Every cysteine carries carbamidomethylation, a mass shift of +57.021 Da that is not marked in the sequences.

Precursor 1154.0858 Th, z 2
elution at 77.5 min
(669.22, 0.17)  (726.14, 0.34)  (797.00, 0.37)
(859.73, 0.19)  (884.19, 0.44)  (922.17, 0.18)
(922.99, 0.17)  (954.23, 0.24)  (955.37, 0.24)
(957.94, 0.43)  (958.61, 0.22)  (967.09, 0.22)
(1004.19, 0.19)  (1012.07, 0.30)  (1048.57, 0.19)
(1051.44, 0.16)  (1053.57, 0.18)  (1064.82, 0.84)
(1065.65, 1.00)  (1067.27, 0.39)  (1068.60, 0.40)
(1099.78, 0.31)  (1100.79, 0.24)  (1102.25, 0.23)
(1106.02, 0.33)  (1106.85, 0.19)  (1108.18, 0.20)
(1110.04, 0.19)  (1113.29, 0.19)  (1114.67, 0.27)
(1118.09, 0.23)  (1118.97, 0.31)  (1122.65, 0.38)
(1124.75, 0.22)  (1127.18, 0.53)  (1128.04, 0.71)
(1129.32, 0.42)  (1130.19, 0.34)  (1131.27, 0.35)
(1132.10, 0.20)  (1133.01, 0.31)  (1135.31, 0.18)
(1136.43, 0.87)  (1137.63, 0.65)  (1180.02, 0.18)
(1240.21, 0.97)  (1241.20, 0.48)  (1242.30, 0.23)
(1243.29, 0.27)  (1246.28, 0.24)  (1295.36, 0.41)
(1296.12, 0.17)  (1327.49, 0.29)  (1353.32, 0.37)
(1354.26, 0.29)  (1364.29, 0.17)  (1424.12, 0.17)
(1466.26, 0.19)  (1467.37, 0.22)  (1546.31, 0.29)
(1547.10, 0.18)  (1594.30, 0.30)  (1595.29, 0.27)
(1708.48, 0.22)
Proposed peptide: LAEGGTAIQLILDQSAGCGFASK (probable, 90%)
Mods: only the fixed ones; Formula: C99H163N27O34S; Calculated monoisotopic mass: 2306.1576 Da; Mass error: -0.3 ppm; Explained intensity: 29%; Backbone bonds with an ion: 10 of 22; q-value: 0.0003; Measured neutral mass: 2306.157 Da; Residues the ladder does not order: L1-I8, C18-K23
Assignments: {"y6": 669.22, "y7": 726.14, "y8": 797.00, "y9": 884.19, "b10": 954.23, "y10": 1012.07, "b11": 1067.27, "y11": 1127.18, "y12": 1240.21, "y12 M+1": 1241.20, "b13": 1295.36, "y13": 1353.32, "y13 M+1": 1354.26, "y14": 1466.26, "y15": 1594.30, "y15 M+1": 1595.29}

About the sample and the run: Protease used: trypsin. How were the ions fragmented? By CID. Expect fragment mass errors of up to 0.5 m/z.